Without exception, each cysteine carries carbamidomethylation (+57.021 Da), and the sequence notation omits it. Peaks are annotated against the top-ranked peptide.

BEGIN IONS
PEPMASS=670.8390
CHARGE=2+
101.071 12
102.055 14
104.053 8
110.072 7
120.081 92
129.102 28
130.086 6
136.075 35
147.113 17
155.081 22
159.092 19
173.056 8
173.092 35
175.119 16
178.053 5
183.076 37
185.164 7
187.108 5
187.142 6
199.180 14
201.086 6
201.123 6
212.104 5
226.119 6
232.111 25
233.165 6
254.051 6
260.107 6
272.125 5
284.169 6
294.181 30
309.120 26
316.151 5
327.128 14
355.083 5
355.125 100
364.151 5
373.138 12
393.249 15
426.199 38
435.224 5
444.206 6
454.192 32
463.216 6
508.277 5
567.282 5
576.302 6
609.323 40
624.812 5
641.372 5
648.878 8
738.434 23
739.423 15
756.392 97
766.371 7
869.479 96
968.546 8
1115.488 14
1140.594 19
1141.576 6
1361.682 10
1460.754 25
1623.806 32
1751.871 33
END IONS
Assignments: 147.11 -> y1 +K | 294.18 -> y2 +F | 393.25 -> y3 +V | 508.28 -> y4 +D | 609.32 -> y5 +T | 756.39 -> y6 +F | 869.48 -> y7 +L | 968.55 -> y8 +V | 1140.59 -> y10 +GD | 201.09 -> b2 +EA | 373.14 -> b4 +GD | 129.10 -> y1-H2O | 130.09 -> y1-NH3 | 183.08 -> b2-H2O | 355.13 -> b4-H2O | 454.19 -> b5-H2O | 567.28 -> b6-H2O | 102.06 -> a1 | 173.09 -> a2 | 173.06 -> int(GD) | 272.13 -> int(GDV) | 316.15 -> int(TDV) | 364.15 -> int(FTD) | 463.22 -> int(FTDV) | 120.08 -> immonium F
Best match: EAGDVLFTDVFK [0.99]
PTMs: none | Formula: C62H93N13O20 | Mass error: -1.9 ppm | From protein: RRM domain-containing protein (NEMVEDRAFT_v1g202761, A7RVI6) | Location: 118-129 | Precursor neutral mass: 1339.663 Da

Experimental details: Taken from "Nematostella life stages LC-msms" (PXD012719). The sample material stems from Nematostella vectensis. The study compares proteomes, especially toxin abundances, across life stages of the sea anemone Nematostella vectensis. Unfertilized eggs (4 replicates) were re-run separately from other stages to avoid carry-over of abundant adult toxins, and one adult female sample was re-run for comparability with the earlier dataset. Proteins were digested with trypsin. Instrument used: Q Exactive. These are deconvoluted peaks, so an ion of higher charge, the precursor included, can appear at its 1+ m/z.